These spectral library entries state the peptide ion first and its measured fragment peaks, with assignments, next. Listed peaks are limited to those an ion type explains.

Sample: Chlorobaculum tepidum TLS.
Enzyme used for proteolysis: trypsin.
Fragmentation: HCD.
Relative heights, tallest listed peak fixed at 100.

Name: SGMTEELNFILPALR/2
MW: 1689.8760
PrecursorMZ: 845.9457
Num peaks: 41
183.1486 8 internal LP-CO
185.1278 4 internal AL
200.1390 11 internal LN-CO
203.1024 5 internal TE-CO
211.1435 12 internal LP
213.0865 7 internal TE-H2O
215.1387 14 internal EL-CO
228.1339 10 internal LN
231.0971 11 internal TE
233.0948 7 internal MT
243.1332 5 internal EL
259.0927 5 internal EE
262.1186 5 internal NF
271.1764 4 y2-NH3
276.1003 5 b3
282.1811 6 internal LPA
288.2026 6 y2
342.1292 4 internal TEE-H2O
359.1380 7 b4-H2O
360.1400 13 internal TEE
375.2025 7 internal LNF
377.1478 5 b4
439.2653 21 y4-NH3
456.2922 100 y4
488.1803 10 b5-H2O
552.3491 7 y5-NH3
569.3766 50 y5
617.2230 11 b6-H2O
635.2335 5 b6
682.4602 42 y6
730.3101 5 b7-H2O
829.5286 57 y7
926.5405 7 y8-NH3
943.5710 93 y8
1009.4292 7 b9
1039.6282 5 y9-NH3
1056.6549 57 y9
1167.6899 5 y10-H2O
1185.6976 50 y10
1314.7390 37 y11
1415.7875 16 y12
Confidence: 99%